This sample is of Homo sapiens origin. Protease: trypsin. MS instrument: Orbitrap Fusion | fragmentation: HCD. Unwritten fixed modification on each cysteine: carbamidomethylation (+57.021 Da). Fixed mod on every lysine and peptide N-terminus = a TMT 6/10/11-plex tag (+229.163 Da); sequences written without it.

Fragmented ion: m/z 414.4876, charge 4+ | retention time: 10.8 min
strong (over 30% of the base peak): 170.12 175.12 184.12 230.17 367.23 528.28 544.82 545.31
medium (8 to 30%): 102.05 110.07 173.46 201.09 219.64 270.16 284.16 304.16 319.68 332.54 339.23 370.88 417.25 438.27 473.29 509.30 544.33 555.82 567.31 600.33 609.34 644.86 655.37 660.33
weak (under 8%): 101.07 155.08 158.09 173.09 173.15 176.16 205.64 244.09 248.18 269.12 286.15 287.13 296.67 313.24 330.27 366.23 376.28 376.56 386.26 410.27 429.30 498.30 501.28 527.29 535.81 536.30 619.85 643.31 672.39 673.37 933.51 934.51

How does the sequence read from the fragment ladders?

For precursor m/z 414.4876 and charge 4+: neutral mass 1653.921 Da.

y-ion ladder, read starting at the C-terminus, from H2O plus a proton (19.018):
y1 175.12: +156.10 = R
y2 304.16: +129.04 = E
y3 417.25: +113.09 = L/I
y4 545.31: +128.06 = Q
y5 660.33: +115.02 = D
Taking the last y ion from MH+ leaves 994.60 = a gap (residues unknown)

b ladder as read from the N-terminus, with a proton (1.007) as the base:
b1 367.23: +366.22 = H with the terminal +229.16
b2 438.27: +71.04 = A
b3 567.31: +129.04 = E

Joining the ladders at b 567.31 and y 660.33: 428.30 = a mass that would fit A + K(+229.16)

Reading, N- to C-terminus: HAE<gap 428.30>DQLER (unresolved stretches are given as masses). Any L could be I.

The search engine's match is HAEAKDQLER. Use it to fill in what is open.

AK[+229.1629] weighs 428.295, for the gap of 428.30.
Its calculated mass is 1653.920 Da, and the precursor gives 1653.921.

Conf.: 99%
Fragment matches:
* 101.07 = immonium Q
* 102.05 = immonium E
* 110.07 = immonium H
* 158.09 = y1-NH3
* 173.09 = int. AE-CO
* 175.12 = y1
* 184.12 = b1 2+
* 201.09 = int. AE
* 219.64 = b2 2+
* 230.17 = whole tag
* 244.09 = int. DQ
* 284.16 = b3 2+
* 286.15 = y2-H2O
* 287.13 = y2-NH3
* 304.16 = y2
* 319.68 = b4 2+
* 332.54 = b5 3+
* 339.23 = a1
* 367.23 = b1
* 370.88 = b6 3+
* 410.27 = a2
* 417.25 = y3
* 429.30 = int. AK
* 438.27 = b2
* 473.29 = int. KD
* 498.30 = b5 2+
* 509.30 = y6 2+
* 527.29 = y4-H2O
* 528.28 = y4-NH3
* 535.81 = y7-H2O 2+
* 536.30 = y7-NH3 2+
* 544.33 = int. AKD
* 544.82 = y7 2+
* 545.31 = y4
* 555.82 = b6 2+
* 567.31 = b3
* 600.33 = y8-H2O 2+
* 609.34 = y8 2+
* 619.85 = b7 2+
* 643.31 = y5-NH3
* 644.86 = y9 2+
* 660.33 = y5
* 672.39 = int. AKDQ
* 673.37 = int. EAKD